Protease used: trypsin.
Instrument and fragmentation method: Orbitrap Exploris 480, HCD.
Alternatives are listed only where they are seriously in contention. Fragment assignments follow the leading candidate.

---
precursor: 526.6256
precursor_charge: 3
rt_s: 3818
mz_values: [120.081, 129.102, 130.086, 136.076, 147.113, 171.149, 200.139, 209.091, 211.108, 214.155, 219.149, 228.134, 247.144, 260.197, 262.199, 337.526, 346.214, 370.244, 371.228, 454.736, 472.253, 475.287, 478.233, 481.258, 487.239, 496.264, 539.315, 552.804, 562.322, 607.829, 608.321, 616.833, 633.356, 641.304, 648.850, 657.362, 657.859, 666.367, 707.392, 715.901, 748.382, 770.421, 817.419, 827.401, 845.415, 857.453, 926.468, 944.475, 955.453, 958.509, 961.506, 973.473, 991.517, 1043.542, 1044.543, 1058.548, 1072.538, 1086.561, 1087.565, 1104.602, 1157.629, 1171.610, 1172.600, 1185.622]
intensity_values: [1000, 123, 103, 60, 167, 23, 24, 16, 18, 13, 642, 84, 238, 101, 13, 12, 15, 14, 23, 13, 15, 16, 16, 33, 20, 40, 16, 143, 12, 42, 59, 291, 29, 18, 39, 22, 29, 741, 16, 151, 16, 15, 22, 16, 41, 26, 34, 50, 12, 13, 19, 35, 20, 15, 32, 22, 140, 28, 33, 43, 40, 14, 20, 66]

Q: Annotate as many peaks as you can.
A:
imm. F 120.081
y1-18 129.102
y1-17 130.086
y1 147.113
VQ-28 internal 200.139
a2 219.149
VQ internal 228.134
b2 247.144
y2 260.197
b3 346.214
y3-18 370.244
y3-17 371.228
LSRD internal 472.253
y4 475.287
y9(2+) 496.264
y10(2+) 552.804
y5 562.322
y11-18(2+) 607.829
y11-17(2+) 608.321
y11(2+) 616.833
y6 633.356
b6-17 657.362
y12-17(2+) 657.859
y12(2+) 666.367
y13(2+) 715.901
y7 748.382
y9 991.517
b10-17 1086.561
y10-17 1087.565
y10 1104.602
b11-18 1172.600

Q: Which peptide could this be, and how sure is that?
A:
1. FVVQLSRDASSQLK 99%

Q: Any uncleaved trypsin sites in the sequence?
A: 1 missed, following R7.